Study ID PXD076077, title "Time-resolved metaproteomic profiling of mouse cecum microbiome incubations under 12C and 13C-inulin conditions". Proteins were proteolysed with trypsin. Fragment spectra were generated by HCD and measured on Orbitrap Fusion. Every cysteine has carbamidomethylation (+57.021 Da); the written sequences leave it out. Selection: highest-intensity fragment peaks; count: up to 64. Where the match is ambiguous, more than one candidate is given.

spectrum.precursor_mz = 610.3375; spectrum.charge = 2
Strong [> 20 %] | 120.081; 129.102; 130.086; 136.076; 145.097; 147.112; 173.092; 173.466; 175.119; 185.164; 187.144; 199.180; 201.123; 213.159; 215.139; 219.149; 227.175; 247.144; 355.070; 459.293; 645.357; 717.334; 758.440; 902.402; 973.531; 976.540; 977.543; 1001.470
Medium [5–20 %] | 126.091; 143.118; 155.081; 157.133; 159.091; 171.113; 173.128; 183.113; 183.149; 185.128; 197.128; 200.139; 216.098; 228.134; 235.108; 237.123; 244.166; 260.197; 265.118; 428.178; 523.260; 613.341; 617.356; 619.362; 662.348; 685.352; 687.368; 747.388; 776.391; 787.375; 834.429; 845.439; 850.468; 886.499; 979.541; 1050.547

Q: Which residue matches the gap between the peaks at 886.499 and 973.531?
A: The gap amounts to 87.032; the matching residue is serine (S) at residue mass 87.032.

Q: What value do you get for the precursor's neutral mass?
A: With 1.00728 as the proton mass, (m/z − 1.00728) × 2 = 1218.660 Da.

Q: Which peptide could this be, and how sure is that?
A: VFSGAIADGGVVK
How sure: confident, 99%
Runners-up: -

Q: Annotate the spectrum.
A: 147.112 y1, 459.293 y5, 645.357 y7, 758.440 y8, 886.499 y10, 973.531 y11, 247.144 b2, 129.102 y1-18, 130.086 y1-17, 219.149 a2, 216.098 int(SGA), 120.081 immonium F

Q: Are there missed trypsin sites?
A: Zero.

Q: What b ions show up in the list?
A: b2.